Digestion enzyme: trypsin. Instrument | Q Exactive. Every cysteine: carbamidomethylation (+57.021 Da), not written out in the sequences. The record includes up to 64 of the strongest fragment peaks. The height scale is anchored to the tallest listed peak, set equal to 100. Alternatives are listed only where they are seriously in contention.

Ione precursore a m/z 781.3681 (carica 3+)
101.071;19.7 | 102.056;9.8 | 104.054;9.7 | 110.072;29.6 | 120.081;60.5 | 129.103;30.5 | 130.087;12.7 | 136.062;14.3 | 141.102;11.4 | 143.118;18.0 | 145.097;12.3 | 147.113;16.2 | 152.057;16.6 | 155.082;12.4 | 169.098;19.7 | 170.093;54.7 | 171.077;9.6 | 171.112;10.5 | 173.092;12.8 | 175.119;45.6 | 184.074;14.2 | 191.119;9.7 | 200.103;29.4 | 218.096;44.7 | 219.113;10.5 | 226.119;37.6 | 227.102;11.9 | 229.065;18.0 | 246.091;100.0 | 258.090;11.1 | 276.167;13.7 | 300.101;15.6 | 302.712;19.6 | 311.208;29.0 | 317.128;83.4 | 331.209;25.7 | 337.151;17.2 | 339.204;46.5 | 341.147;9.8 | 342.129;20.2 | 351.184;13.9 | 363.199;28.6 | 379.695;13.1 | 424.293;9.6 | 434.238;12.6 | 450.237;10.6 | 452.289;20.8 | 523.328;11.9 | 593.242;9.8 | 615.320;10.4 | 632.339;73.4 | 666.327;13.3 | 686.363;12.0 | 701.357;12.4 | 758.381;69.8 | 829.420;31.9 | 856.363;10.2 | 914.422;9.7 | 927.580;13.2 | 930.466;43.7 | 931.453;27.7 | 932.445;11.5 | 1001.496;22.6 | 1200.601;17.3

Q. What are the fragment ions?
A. 175.12 -> y1; 276.17 -> y2; 363.20 -> y3; 434.24 -> y4; 632.34 -> y6; 856.36 -> y8; 246.09 -> b2; 317.13 -> b3; 593.24 -> b5; 701.36 -> y7-H3PO4; 351.18 -> y7-H3PO4++; 758.38 -> y8-H3PO4; 379.70 -> y8-H3PO4++; 829.42 -> y9-H3PO4; 930.47 -> y10-H3PO4; 1001.50 -> y11-H3PO4; 1200.60 -> y13-H3PO4; 229.07 -> b2-NH3; 300.10 -> b3-NH3; 218.10 -> a2; 141.10 -> int(PA-CO); 143.12 -> int(GL-CO); 145.10 -> int(AT-CO); 155.08 -> int(AT-H2O); 169.10 -> int(PA); 171.11 -> int(GL); 173.09 -> int(AT); 191.12 -> int(AF-CO); 200.10 -> int(AQ); 219.11 -> int(AF); 226.12 -> int(PAG); 227.10 -> int(EP); 339.20 -> int(PAGL); 452.29 -> int(PAGLI); 523.33 -> int(PAGLIA); 101.07 -> Imm-Q; 102.06 -> Imm-E; 104.05 -> Imm-M; 120.08 -> Imm-F

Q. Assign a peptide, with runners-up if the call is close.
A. NMAFEPAGLIAQATAGS(ph)PTASTR
Estimated probability: 0.99

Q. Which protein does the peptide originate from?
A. Ubiquitin-like protease family profile domain-containing protein (NCU01366, V5IP91), residues 497 to 519.